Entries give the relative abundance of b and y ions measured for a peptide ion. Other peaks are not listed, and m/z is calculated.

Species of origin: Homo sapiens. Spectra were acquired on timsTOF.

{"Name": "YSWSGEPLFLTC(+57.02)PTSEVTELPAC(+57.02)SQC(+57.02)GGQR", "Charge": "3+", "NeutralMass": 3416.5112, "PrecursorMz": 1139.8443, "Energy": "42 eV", "MZ": [437.182, 524.214, 560.735, 617.277, 705.310, 710.278, 792.342, 952.372, 1067.483, 1068.959, 1119.483, 1120.462, 1176.025, 1180.567, 1281.615, 1441.646], "rel_int": [391, 999, 878, 364, 675, 155, 283, 209, 432, 587, 486, 324, 358, 257, 344, 182], "ion": ["b(3)", "b(4)", "y(10)²⁺", "y(11)²⁺", "y(6)", "b(6)", "y(7)", "y(8)", "b(9)", "y(19)²⁺", "y(20)²⁺", "y(10)", "y(21)²⁺", "b(10)", "b(11)", "b(12)"]}

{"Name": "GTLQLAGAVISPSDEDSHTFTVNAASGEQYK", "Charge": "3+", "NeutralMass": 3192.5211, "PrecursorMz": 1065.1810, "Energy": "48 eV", "MZ": [513.303, 567.277, 584.340, 641.362, 711.331, 712.399, 782.368, 811.467, 924.551, 967.448, 999.937, 1011.583, 1064.513, 1066.516, 1091.980, 1135.496, 1192.038, 1241.572, 1242.106, 1277.091, 1285.622, 1305.601, 1341.120, 1397.662, 1552.739], "rel_int": [558, 541, 92, 333, 649, 666, 583, 624, 441, 599, 749, 183, 816, 641, 366, 300, 999, 549, 291, 466, 649, 749, 458, 408, 358], "ion": ["b(5)", "y(4)", "b(6)", "b(7)", "y(6)", "b(8)", "y(7)", "b(9)", "b(10)", "y(9)", "y(18)²⁺", "b(11)", "b(21)²⁺", "y(10)", "y(20)²⁺", "y(21)²⁺", "y(22)²⁺", "y(23)²⁺", "b(25)²⁺", "y(24)²⁺", "b(26)²⁺", "y(25)²⁺", "y(26)²⁺", "y(27)²⁺", "y(14)"]}

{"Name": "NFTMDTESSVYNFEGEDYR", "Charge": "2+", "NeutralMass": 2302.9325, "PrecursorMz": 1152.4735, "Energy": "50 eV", "MZ": [363.166, 453.209, 609.234, 639.273, 768.316, 839.324, 915.384, 926.356, 1013.388, 1029.427, 1112.456, 1192.491, 1291.559, 1378.591, 1389.563, 1465.623, 1594.666], "rel_int": [352, 250, 153, 999, 117, 194, 270, 459, 321, 372, 372, 153, 301, 372, 163, 178, 46], "ion": ["b(3)", "y(3)", "b(5)", "y(5)", "y(6)", "b(7)", "y(7)", "b(8)", "b(9)", "y(8)", "b(10)", "y(9)", "y(10)", "y(11)", "b(12)", "y(12)", "y(13)"]}

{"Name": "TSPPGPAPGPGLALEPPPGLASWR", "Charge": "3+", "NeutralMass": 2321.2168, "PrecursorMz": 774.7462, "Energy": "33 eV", "MZ": [442.243, 490.769, 608.304, 780.930, 857.967, 916.452, 980.531, 1029.536, 1100.573, 1109.574, 1222.658], "rel_int": [630, 815, 504, 999, 601, 437, 524, 669, 97, 223, 262], "ion": ["y(8)²⁺", "y(9)²⁺", "b(7)", "y(15)²⁺", "y(17)²⁺", "b(11)", "y(9)", "b(12)", "b(13)", "y(10)", "y(11)"]}

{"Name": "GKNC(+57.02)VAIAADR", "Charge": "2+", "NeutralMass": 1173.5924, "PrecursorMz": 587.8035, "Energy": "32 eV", "MZ": [290.146, 300.167, 361.183, 432.220, 460.197, 545.304, 559.266, 616.341, 630.303, 715.410, 743.387, 814.424, 875.440, 885.461, 989.483, 1000.488], "rel_int": [218, 190, 162, 342, 210, 377, 140, 999, 124, 657, 193, 142, 499, 58, 420, 38], "ion": ["y(2)", "b(3)", "y(3)", "y(4)", "b(4)", "y(5)", "b(5)", "y(6)", "b(6)", "y(7)", "b(7)", "b(8)", "y(8)", "b(9)", "y(9)", "b(10)"]}

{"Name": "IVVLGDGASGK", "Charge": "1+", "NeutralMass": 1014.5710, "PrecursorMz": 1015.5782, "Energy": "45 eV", "MZ": [312.228, 419.225, 425.312, 591.273, 803.426, 812.451], "rel_int": [795, 522, 863, 670, 760, 999], "ion": ["b(3)", "y(5)", "b(4)", "y(7)", "y(9)", "b(9)"]}

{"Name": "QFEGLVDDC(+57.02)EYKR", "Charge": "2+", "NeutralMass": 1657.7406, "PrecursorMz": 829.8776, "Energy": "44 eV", "MZ": [303.214, 405.177, 462.198, 466.277, 595.320, 674.351, 755.350, 870.377, 985.404, 1084.473, 1197.557, 1254.578, 1383.621], "rel_int": [490, 633, 687, 767, 642, 419, 428, 999, 937, 839, 330, 196, 80], "ion": ["y(2)", "b(3)", "b(4)", "y(3)", "y(4)", "b(6)", "y(5)", "y(6)", "y(7)", "y(8)", "y(9)", "y(10)", "y(11)"]}

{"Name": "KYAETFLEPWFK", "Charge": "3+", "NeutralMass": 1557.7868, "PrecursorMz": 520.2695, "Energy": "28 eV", "MZ": [363.203, 480.261, 492.245, 577.313, 593.293, 633.314, 706.356, 740.361, 819.440, 853.445], "rel_int": [878, 516, 362, 252, 724, 999, 220, 724, 505, 417], "ion": ["b(3)", "y(3)", "b(4)", "y(4)", "b(5)", "b(10)²⁺", "y(5)", "b(6)", "y(6)", "b(7)"]}

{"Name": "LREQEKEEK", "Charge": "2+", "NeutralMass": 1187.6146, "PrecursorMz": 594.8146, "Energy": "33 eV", "MZ": [405.198, 527.294, 656.336, 784.431, 913.474, 919.437, 1042.516, 1075.538], "rel_int": [577, 999, 134, 741, 566, 587, 618, 628], "ion": ["y(3)", "b(4)", "b(5)", "b(6)", "b(7)", "y(7)", "b(8)", "y(8)"]}

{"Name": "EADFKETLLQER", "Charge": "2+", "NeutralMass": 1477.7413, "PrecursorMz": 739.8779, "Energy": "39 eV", "MZ": [304.162, 316.114, 545.304, 658.388, 720.320, 759.436, 821.368, 888.479, 1016.573, 1163.642], "rel_int": [999, 606, 491, 483, 475, 639, 696, 467, 377, 737], "ion": ["y(2)", "b(3)", "y(4)", "y(5)", "b(6)", "y(6)", "b(7)", "y(7)", "y(8)", "y(9)"]}